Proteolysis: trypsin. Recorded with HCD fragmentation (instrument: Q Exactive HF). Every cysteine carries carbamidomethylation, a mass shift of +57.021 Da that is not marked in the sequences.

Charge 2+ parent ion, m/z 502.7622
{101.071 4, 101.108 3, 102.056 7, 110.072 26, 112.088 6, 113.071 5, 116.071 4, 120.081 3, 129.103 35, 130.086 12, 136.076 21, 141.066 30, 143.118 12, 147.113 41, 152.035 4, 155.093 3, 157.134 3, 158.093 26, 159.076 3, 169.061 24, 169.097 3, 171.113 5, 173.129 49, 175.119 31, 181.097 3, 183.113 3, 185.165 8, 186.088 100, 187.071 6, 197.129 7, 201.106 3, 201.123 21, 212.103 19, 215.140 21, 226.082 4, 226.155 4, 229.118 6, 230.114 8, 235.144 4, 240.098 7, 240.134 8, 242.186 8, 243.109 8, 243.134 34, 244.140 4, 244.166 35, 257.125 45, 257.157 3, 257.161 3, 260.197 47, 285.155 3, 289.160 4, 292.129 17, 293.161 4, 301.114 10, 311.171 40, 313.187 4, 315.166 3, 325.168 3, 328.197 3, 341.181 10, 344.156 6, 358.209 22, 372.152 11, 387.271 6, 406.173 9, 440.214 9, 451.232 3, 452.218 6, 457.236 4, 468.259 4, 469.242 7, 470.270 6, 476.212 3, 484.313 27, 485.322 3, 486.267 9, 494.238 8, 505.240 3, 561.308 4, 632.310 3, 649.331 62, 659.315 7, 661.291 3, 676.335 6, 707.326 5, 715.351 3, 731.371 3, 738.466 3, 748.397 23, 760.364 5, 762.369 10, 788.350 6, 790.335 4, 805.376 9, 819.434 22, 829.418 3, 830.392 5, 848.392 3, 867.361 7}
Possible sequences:
* ANAVYQNPK - 0.99
Mods: none | Chemical formula: C44H69N13O14 | Theoretical neutral mass: 1003.5087 Da | Precursor mass error: +1.1 ppm | Bonds covered: 7 of 8 | Measured neutral mass: 1003.510 Da | Cleavage: one end was not made by the enzyme
Peak annotations:
147.113  y1
244.166  y2
358.209  y3
486.267  y4
649.331  y5
325.168  y5²⁺
748.397  y6
819.434  y7
186.088  b2
257.125  b3
129.103  y1-H2O
130.086  y1-NH3
226.155  y2-H2O
341.181  y3-NH3
468.259  y4-H2O
469.242  y4-NH3
632.310  y5-NH3
731.371  y6-NH3
169.061  b2-NH3
240.098  b3-NH3
158.093  a2
285.155  internal NAV
406.173  internal YQN
505.240  internal VYQN
101.071  Imm-Q
101.108  Imm-K
136.076  Imm-Y